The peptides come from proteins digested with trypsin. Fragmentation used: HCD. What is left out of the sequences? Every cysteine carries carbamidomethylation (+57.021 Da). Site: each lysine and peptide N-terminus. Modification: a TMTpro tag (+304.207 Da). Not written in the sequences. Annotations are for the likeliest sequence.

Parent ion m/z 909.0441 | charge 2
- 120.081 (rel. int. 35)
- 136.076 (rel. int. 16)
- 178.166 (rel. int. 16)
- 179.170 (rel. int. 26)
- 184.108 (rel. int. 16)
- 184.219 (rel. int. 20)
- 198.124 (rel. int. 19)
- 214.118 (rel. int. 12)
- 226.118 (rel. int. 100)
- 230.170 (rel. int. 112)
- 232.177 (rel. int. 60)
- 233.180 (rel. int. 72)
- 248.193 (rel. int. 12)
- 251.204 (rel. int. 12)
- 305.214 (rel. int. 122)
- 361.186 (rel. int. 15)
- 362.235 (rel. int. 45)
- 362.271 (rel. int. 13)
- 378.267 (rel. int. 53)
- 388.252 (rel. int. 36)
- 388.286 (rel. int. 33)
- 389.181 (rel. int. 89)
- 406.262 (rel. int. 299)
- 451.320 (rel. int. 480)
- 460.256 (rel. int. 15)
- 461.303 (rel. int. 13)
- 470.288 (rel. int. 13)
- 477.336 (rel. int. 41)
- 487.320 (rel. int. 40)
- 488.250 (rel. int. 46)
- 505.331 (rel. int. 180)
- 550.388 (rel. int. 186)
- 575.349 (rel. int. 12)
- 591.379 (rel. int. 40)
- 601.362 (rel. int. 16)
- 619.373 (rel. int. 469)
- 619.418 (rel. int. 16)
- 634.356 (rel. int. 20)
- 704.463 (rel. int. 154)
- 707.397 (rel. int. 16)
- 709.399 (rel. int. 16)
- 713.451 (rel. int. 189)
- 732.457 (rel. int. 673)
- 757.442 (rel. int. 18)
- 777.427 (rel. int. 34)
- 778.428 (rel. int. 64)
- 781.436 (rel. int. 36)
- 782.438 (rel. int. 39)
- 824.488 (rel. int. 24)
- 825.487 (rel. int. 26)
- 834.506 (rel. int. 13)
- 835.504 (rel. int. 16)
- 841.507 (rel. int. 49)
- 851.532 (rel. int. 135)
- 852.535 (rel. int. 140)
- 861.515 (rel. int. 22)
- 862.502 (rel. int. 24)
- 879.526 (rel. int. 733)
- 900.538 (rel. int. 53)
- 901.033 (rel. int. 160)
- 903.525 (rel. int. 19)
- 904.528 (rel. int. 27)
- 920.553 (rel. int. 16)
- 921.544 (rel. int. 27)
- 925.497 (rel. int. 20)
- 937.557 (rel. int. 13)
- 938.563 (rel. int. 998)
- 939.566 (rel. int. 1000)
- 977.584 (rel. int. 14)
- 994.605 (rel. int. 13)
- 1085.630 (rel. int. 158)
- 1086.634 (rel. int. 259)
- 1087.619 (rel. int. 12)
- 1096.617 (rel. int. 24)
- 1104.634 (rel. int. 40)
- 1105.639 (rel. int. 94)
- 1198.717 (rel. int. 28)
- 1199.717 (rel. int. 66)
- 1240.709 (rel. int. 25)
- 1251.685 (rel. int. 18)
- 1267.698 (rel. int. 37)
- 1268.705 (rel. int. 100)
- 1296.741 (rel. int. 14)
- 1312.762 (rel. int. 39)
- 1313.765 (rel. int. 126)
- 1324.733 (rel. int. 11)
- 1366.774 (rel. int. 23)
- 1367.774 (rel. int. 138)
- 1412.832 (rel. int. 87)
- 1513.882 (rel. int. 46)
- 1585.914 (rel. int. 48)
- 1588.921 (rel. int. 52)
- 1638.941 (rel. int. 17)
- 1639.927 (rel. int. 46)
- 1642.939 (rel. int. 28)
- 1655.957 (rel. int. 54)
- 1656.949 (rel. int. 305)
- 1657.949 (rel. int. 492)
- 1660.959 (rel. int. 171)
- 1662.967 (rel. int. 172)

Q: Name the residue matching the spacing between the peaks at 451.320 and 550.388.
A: The gap amounts to 99.068; the matching residue is valine (V) at residue mass 99.068.

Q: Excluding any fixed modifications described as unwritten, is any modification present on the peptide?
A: The answer is no.

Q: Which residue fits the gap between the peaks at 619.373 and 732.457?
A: The match is leucine or isoleucine (L/I): gap 113.084, residue mass 113.084.

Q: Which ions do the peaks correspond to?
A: y1 at 451.320 | y2 at 550.388 | y3 at 713.451 | y4 at 841.507 | y5 at 938.563 | y6 at 1085.630 | y7 at 1198.717 | y8 at 1312.762 | b1 at 406.262 | b2 at 505.331 | b3 at 619.373 | b4 at 732.457 | b5 at 879.526 | b7 at 1104.634 | b8 at 1267.698 | b9 at 1366.774 | y4-NH3 at 824.488 | y5-NH3 at 921.544 | b2-H2O at 487.320 | b3-H2O at 601.362 | b5-H2O at 861.515 | b5-NH3 at 862.502 | b7-H2O at 1086.634 | b7-NH3 at 1087.619 | a1 at 378.267 | a2 at 477.336 | a3 at 591.379 | a4 at 704.463 | a5 at 851.532 | parent-NH3^2 at 900.538 | internal-PQ-CO at 198.124 | internal-VN at 214.118 | internal-PQ at 226.118 | internal-PQY at 389.181 | internal-PQYV at 488.250 | F immonium at 120.081 | Y immonium at 136.076 | whole tag at 305.214 | a5 M+1 at 852.535 | y5 M+1 at 939.566

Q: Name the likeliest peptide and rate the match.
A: TVNLFPQYVK, probability 0.99